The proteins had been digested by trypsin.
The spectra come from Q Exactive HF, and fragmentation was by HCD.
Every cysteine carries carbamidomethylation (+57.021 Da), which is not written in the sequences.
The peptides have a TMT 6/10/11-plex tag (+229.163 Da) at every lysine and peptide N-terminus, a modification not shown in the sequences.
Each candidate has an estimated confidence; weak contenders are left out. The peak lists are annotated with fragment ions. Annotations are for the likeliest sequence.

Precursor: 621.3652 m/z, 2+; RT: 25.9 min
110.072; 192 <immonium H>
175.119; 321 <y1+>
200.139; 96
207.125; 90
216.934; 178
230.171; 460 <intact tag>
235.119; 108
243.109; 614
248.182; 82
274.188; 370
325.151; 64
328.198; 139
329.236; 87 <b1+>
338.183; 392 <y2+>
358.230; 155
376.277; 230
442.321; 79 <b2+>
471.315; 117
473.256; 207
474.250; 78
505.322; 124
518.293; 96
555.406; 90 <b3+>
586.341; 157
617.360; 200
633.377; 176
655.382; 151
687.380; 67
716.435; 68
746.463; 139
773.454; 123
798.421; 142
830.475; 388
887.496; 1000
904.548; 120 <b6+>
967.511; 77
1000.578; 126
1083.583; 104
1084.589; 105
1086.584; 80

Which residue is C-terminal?
Arginine (R)

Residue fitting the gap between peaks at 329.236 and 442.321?
The gap amounts to 113.085; the matching residue is leucine or isoleucine (L/I) at residue mass 113.084.

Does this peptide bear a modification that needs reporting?
No modifications to list.

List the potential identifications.
#1 VIIHPDYR (99%)
Further peaks fit a co-eluting peptide: QDLPDAM[Oxidation]KPHEIQEK, charge 4, m/z 621.35; its peaks: 376.277 is y1+ | 473.256 is b2+ | 505.322 is y2+ | 586.341 is b3+ | 633.377 is y3+ | 746.463 is y4+ | 798.421 is b5+